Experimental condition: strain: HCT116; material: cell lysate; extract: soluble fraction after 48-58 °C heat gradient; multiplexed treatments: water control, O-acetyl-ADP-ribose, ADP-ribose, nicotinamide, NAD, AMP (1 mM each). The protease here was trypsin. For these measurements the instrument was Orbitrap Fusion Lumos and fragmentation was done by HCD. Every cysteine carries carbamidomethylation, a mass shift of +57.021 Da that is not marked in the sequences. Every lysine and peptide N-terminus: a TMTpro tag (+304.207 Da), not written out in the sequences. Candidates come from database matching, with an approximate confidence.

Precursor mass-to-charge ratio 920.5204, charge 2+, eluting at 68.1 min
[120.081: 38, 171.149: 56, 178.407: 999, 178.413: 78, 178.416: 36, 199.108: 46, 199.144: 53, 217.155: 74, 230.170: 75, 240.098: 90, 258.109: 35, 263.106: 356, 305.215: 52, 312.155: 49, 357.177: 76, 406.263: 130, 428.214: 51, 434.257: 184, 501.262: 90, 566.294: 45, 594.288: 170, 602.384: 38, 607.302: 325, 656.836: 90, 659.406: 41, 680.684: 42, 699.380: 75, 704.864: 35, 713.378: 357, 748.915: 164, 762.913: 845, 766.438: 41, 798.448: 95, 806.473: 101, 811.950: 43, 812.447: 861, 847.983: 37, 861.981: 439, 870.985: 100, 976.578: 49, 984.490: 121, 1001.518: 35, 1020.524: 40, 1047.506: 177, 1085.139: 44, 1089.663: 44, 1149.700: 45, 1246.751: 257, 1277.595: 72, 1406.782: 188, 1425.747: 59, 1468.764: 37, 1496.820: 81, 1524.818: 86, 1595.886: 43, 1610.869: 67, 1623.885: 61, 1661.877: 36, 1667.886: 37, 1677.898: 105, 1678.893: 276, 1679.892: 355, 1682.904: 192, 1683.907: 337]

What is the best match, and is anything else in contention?
- ECPPGRPDVLVVVV (very high)

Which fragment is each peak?
217.155  y2
1149.700  y11
1246.751  y12
1406.782  y13
434.257  b1
594.288  b2
1001.518  b6
607.302  b8++
656.836  b9++
1425.747  b10
713.378  b10++
1524.818  b11
762.913  b11++
1623.885  b12
812.447  b12++
861.981  b13++
199.144  y2-H2O
984.490  b6-NH3
704.864  b10-NH3++
406.263  a1
566.294  a2
1496.820  a11
1595.886  a12
312.155  internal PDV
305.215  whole tag

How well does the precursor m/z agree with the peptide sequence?
The expected m/z is 920.5197, making the error +0.7 ppm.

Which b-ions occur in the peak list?
b1, b2, b6, b8, b9, b10, b11, b12 and b13.